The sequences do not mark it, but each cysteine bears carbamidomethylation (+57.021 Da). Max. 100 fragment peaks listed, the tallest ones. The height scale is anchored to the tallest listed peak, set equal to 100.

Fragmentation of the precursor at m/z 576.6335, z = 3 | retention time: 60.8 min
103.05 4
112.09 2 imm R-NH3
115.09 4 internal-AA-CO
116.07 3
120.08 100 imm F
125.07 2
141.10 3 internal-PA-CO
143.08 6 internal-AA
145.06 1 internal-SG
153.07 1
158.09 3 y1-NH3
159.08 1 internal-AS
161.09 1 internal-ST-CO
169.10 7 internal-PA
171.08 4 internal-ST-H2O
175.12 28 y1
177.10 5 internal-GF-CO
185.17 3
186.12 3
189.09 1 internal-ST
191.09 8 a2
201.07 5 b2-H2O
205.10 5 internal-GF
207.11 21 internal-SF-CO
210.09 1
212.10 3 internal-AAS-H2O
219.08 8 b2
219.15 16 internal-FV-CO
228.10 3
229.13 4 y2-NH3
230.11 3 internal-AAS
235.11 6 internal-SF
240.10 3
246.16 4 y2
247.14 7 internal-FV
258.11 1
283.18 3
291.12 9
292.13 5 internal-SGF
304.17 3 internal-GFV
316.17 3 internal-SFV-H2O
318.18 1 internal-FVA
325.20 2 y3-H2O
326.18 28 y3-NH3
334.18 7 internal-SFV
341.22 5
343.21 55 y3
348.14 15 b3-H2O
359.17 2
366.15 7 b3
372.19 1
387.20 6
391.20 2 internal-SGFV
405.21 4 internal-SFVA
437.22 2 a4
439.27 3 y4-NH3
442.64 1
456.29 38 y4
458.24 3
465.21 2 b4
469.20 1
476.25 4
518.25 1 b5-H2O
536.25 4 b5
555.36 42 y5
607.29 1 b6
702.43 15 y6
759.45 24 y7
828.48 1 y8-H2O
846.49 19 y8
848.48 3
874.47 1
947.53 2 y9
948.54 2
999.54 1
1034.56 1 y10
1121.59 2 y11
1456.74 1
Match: MSFVAASSTSGFVIPAR
Certainty: 99%
Precursor error: +4.3 ppm | Backbone bonds with an ion: 15 of 16 | Observed mass: 1726.879 Da | Stretches of unproven order: M1-S2

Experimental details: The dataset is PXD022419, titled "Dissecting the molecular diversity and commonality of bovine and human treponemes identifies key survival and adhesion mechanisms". The sample: material: cell pellet. The protease used was trypsin. The data come from Q Exactive.